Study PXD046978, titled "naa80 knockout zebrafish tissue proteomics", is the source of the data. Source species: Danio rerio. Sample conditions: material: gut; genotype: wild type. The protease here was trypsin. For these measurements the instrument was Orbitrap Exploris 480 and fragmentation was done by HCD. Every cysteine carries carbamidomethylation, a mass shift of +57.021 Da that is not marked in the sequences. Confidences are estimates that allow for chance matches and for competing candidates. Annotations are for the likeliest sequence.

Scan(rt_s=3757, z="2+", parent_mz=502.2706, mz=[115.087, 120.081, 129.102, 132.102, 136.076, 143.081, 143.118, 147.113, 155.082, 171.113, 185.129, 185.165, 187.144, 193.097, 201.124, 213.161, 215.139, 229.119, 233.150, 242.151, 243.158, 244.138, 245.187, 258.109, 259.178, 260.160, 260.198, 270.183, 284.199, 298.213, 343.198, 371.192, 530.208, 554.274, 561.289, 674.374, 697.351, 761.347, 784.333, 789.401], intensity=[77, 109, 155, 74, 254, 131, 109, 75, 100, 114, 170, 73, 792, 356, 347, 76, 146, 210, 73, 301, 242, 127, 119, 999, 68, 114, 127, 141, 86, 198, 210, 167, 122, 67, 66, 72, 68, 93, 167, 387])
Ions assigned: {"147.113": "y1 +K", "260.198": "y2 +I", "561.289": "y5 +DAD", "674.374": "y6 +I", "789.401": "y7 +D", "215.139": "b2 +TI", "129.102": "y1-H2O", "187.144": "a2"}
Call: TIDIDADIK
Certainty: 90%
Competing matches: none
Modified residues: none | Molecular formula: C43H74N10O17 | Mass error: +3.3 ppm | Bonds covered: 5 of 8 | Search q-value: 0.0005 | Source protein: Glutathione peroxidase (gpx1a, A0A8M1N370) | Protein positions: 176-184 | Termini: one end was not made by the enzyme